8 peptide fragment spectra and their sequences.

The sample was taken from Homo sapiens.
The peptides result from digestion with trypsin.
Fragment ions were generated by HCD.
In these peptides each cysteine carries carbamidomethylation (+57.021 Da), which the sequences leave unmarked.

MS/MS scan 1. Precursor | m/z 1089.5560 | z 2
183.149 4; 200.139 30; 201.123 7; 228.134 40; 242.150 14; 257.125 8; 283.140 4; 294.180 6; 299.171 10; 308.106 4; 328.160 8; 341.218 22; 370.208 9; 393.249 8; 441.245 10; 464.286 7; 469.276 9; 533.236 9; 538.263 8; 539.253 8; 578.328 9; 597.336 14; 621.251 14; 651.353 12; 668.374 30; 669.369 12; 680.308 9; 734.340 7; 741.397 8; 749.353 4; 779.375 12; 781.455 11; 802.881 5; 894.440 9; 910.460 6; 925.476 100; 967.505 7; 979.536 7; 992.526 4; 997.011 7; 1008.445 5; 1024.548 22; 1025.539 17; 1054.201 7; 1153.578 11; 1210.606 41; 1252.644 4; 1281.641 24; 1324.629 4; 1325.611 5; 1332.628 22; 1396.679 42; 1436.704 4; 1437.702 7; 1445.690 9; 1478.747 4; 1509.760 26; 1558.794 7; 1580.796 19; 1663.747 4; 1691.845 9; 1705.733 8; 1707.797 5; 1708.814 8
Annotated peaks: y3 (393.249) | y4 (464.286) | y5 (578.328) | y6 (741.397) | y8 (925.476) | y11 (1210.606) | y12 (1281.641) | y13 (1396.679) | y14 (1509.760) | y15 (1580.796) | b2 (228.134) | b3 (341.218) | b4 (469.276) | b5 (597.336) | b6 (668.374) | b7 (781.455) | b9 (967.505) | b10 (1024.548) | b11 (1153.578) | b12 (1252.644) | y16-NH3 (1691.845) | y17-NH3(2+) (910.460) | b6-NH3 (651.353) | a2 (200.139) | IQ internal (242.150) | QQ internal (257.125) | QQA internal (328.160) | IQQ internal (370.208) | IQQA internal (441.245) | PSYNA internal (533.236)
ID: NIIQQAIDAGEVPSYNAFVK isolated at M+1
Est. probability: 0.90
Mods: none
Monoisotopic mass: 2176.1164 Da
Explained intensity: 69%
Observed mass: 2177.097 Da (M+1 peak)

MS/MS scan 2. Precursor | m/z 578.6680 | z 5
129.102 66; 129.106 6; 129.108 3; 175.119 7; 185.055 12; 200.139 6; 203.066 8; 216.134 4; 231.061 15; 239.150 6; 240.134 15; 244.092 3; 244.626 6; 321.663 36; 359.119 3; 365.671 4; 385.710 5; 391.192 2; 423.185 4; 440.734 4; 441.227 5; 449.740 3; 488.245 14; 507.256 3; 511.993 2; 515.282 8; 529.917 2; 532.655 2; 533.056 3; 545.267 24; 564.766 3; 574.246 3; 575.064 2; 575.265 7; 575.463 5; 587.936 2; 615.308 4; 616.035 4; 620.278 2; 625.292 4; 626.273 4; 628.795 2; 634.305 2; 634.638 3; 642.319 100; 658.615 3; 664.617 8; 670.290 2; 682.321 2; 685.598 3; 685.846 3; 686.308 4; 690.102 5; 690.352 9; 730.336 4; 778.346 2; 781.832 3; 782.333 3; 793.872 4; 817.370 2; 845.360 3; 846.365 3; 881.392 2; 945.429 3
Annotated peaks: y1 (175.119) | y3 (391.192) | y4 (488.245) | y4(2+) (244.626) | y5 (545.267) | y6 (642.319) | y6(2+) (321.663) | y7(2+) (385.710) | y8(2+) (449.740) | y9(2+) (507.256) | y10(2+) (564.766) | y11(2+) (628.795) | y12(2+) (686.308) | y14(2+) (793.872) | y17(3+) (634.305) | y19(3+) (682.321) | y25(5+) (532.655) | b2 (231.061) | b6 (615.308) | b7 (730.336) | b7(2+) (365.671) | b8 (845.360) | b8(2+) (423.185) | b16(2+) (817.370) | b17(2+) (881.392) | b17(3+) (587.936) | b18(3+) (626.273) | b19(3+) (664.617) | y6-NH3 (625.292) | y8-H2O(2+) (440.734) | y8-NH3(2+) (441.227) | y11-NH3(2+) (620.278) | a2 (203.066) | p-H2O(5+) (575.064) | p-NH3(5+) (575.265) | AK internal (200.139) | KS internal (216.134) | DQ internal (244.092) | DQD internal (359.119) | p-NH3(5+) isotope (575.463) | y17(3+) isotope (634.638) | b8 isotope (846.365)
ID: DDAKKGDDGSGEKSKDQDDQKPGPSER
Est. probability: 0.99
Mods: none
Monoisotopic mass: 2888.3020 Da
Explained intensity: 67%
Observed mass: 2888.304 Da

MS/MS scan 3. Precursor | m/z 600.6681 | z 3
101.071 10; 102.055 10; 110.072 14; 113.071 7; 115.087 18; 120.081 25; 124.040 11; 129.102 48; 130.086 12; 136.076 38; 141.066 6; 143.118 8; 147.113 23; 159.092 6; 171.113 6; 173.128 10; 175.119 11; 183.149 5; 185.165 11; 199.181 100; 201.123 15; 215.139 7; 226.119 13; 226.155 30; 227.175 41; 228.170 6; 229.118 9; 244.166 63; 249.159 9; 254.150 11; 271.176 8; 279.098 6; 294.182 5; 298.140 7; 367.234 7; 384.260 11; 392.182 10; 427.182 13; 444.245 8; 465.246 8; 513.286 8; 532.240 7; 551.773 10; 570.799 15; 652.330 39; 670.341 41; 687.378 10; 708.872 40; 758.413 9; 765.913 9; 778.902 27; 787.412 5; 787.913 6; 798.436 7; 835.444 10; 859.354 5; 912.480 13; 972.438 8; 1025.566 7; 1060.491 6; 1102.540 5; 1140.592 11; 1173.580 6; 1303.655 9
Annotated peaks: y1 (147.113) | y2 (244.166) | y4 (444.245) | y6 (670.341) | y7 (798.436) | y8 (912.480) | y9 (1025.566) | y9(2+) (513.286) | y10 (1140.592) | y10(2+) (570.799) | y11 (1303.655) | y11(2+) (652.330) | y12(2+) (708.872) | y13(2+) (787.412) | b2 (227.175) | b3 (384.260) | y1-H2O (129.102) | y1-NH3 (130.086) | y2-H2O (226.155) | y13-NH3(2+) (778.902) | y14-NH3(2+) (835.444) | b3-NH3 (367.234) | b6-NH3 (758.413) | a2 (199.181) | DL-CO internal (201.123) | DL internal (229.118) | LR[Deamidated] internal (271.176) | YD internal (279.098) | PEA internal (298.140) | IYD internal (392.182) | PEAE internal (427.182) | immonium E (102.055) | immonium Y (136.076) | y13(2+) isotope (787.913)
ID: LLR[Deamidated]IYDLNKPEAEPK
Est. probability: 0.99
Mods: citrullination on R3
Monoisotopic mass: 1798.9829 Da
Explained intensity: 72%
Observed mass: 1798.982 Da

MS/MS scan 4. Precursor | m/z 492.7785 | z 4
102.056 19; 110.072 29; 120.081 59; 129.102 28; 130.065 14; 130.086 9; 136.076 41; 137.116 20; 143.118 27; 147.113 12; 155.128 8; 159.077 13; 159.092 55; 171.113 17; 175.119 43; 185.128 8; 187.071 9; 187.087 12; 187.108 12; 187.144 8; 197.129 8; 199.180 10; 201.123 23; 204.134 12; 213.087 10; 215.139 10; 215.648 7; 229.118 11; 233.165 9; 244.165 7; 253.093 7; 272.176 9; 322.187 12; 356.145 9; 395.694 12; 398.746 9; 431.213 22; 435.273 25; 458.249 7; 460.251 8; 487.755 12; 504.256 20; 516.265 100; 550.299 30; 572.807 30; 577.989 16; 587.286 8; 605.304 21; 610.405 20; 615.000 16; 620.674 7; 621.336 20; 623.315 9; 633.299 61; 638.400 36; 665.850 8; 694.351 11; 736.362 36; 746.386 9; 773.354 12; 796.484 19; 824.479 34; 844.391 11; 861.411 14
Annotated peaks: y1 (175.119) | y7(2+) (395.694) | y8 (861.411) | y8(2+) (431.213) | y9(2+) (487.755) | y10(2+) (516.265) | y11(2+) (572.807) | y12(2+) (665.850) | b2 (171.113) | b6 (638.400) | b7 (824.479) | y4-NH3 (458.249) | y5-NH3 (587.286) | y7-NH3 (773.354) | y8-NH3 (844.391) | a2 (143.118) | a6 (610.405) | a7 (796.484) | immonium E (102.056) | immonium W (159.092)
ID: GLRTPLWIGLAGEEGSRR
Est. probability: 0.90
Mods: none
Monoisotopic mass: 1967.0701 Da
Explained intensity: 41%
Observed mass: 1967.085 Da

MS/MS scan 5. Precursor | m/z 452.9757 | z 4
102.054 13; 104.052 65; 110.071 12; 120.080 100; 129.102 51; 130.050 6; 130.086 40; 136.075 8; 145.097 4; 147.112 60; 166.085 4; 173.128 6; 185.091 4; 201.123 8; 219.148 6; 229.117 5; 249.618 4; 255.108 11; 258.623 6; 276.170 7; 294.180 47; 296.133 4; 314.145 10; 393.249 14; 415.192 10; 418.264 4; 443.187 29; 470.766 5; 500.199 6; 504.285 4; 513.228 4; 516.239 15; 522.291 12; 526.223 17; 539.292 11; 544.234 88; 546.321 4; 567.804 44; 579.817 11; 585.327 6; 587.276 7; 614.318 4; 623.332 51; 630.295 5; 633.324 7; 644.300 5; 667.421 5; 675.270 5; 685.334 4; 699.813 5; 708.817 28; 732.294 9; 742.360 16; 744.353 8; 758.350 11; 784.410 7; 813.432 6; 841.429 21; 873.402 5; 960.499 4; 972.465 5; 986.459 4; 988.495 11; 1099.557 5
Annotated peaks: y1 (147.112) | y2 (294.180) | y3 (393.249) | y4 (522.291) | y7(2+) (470.766) | y8(2+) (539.292) | y9(2+) (567.804) | y10(2+) (633.324) | b2 (314.145) | b3 (443.187) | b4 (544.234) | b5 (675.270) | b6 (732.294) | b8(2+) (513.228) | b10(2+) (644.300) | b11(2+) (708.817) | b12(2+) (758.350) | y1-H2O (129.102) | y1-NH3 (130.086) | y2-H2O (276.170) | y4-H2O (504.285) | b2-H2O (296.133) | b4-H2O (526.223) | b11-H2O(2+) (699.813) | a1 (130.050) | a3 (415.192) | a4 (516.239) | VE-CO internal (201.123) | VE internal (229.117) | immonium E (102.054) | immonium M (104.052) | immonium H (110.071) | immonium F (120.080) | immonium Y (136.075)
ID: [Acetyl]-DRETMGHRYVEVFK
Est. probability: 0.99
Mods: acetylation on the N-terminus
Monoisotopic mass: 1807.8676 Da
Explained intensity: 76%
Observed mass: 1807.874 Da

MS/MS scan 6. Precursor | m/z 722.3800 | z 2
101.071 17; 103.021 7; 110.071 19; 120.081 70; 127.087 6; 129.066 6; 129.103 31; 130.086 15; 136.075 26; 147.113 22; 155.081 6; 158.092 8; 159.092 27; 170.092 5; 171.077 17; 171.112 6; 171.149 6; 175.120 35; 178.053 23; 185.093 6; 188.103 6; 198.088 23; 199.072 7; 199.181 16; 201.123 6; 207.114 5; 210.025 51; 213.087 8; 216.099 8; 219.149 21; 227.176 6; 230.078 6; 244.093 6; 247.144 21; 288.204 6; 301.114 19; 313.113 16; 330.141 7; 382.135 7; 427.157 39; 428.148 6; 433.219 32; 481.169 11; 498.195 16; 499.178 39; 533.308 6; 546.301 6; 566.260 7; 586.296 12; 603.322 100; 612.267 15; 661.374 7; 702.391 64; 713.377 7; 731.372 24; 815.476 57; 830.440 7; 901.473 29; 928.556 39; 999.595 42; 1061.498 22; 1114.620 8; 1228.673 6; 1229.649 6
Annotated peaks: y1 (175.120) | y5 (433.219) | y6 (546.301) | y7 (603.322) | y8 (702.391) | y9 (815.476) | y10 (928.556) | y11 (999.595) | y12 (1114.620) | y14 (1228.673) | b2 (216.099) | b4 (330.141) | y1-NH3 (158.092) | y7-NH3 (586.296) | b2-H2O (198.088) | b2-NH3 (199.072) | b4-NH3 (313.113) | b5-H2O (427.157) | b5-NH3 (428.148) | b6-H2O (498.195) | b6-NH3 (499.178) | b7-NH3 (612.267) | a1 (101.071) | a2 (188.103) | p-H2O(2+) (713.377) | GL internal (171.112) | LL-CO internal (199.181) | LL internal (227.176) | GGN[Deamidated] internal (230.078) | GN[Deamidated]A internal (244.093) | GGN[Deamidated]A internal (301.114)
ID: QSGGN[Deamidated]ALLVGLGGSGR
Est. probability: 0.99
Mods: deamidation on N5
Monoisotopic mass: 1442.7478 Da
Explained intensity: 56%
Observed mass: 1442.745 Da

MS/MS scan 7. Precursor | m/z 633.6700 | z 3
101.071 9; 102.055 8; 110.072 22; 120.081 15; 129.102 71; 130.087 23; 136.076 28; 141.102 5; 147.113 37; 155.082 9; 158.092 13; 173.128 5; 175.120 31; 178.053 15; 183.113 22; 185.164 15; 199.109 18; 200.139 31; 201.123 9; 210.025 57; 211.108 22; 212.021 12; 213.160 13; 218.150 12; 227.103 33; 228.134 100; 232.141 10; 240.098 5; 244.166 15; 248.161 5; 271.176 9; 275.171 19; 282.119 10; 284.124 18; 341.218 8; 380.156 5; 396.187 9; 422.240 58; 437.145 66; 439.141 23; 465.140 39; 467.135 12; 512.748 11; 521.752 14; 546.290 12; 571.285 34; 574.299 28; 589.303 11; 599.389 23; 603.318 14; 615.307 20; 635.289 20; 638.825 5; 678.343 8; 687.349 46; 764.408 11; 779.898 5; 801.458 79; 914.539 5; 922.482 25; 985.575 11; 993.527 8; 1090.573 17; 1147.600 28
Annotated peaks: y1 (147.113) | y2 (248.161) | y7 (764.408) | y9 (922.482) | y10 (993.527) | y11 (1090.573) | y12 (1147.600) | y12(2+) (574.299) | y13(2+) (638.825) | y14(2+) (687.349) | y17(2+) (779.898) | b2 (228.134) | b3 (341.218) | y1-H2O (129.102) | y1-NH3 (130.087) | y14-H2O(2+) (678.343) | b2-NH3 (211.108) | a2 (200.139) | PEG internal (284.124) | immonium E (102.055)
ID: LNLGGAPEGPAGTGKTETTK
Est. probability: 0.90
Mods: none
Monoisotopic mass: 1897.9745 Da
Explained intensity: 36%
Observed mass: 1897.988 Da

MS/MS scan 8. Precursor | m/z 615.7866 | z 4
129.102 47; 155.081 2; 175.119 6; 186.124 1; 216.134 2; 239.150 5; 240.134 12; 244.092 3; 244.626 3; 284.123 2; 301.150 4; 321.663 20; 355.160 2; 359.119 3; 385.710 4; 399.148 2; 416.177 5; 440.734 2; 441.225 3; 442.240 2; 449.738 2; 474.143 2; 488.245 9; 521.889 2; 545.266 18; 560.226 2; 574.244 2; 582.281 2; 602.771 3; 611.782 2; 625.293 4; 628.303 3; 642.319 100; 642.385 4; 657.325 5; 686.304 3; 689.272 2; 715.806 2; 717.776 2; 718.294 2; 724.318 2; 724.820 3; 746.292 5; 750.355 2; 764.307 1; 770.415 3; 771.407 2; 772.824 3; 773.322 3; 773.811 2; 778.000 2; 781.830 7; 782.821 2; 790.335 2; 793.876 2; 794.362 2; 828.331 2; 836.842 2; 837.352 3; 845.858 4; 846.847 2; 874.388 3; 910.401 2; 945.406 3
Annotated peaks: y1 (175.119) | y4 (488.245) | y4(2+) (244.626) | y5 (545.266) | y6 (642.319) | y6(2+) (321.663) | y7 (770.415) | y7(2+) (385.710) | y8(2+) (449.738) | y12(2+) (686.304) | y13(2+) (750.355) | y14(2+) (793.876) | b2 (186.124) | b3 (301.150) | b4 (416.177) | b6 (560.226) | b8 (746.292) | b9 (874.388) | b12(2+) (602.771) | b14(2+) (724.318) | b15(2+) (781.830) | b16(2+) (845.858) | y6-NH3 (625.293) | y8-H2O(2+) (440.734) | y8-NH3(2+) (441.225) | b3-NH3 (284.123) | b4-NH3 (399.148) | b14-NH3(2+) (715.806) | b15-H2O(2+) (772.824) | b15-NH3(2+) (773.322) | b16-NH3(2+) (837.352) | a8 (718.294) | PG internal (155.081) | KS internal (216.134) | DQ internal (244.092) | DQD internal (359.119) | DQDD internal (474.143) | b14(2+) isotope (724.820)
ID: KGDDGSGEKSKDQDDQKPGPSER
Est. probability: 0.99
Mods: none
Monoisotopic mass: 2459.1161 Da
Explained intensity: 69%
Observed mass: 2459.117 Da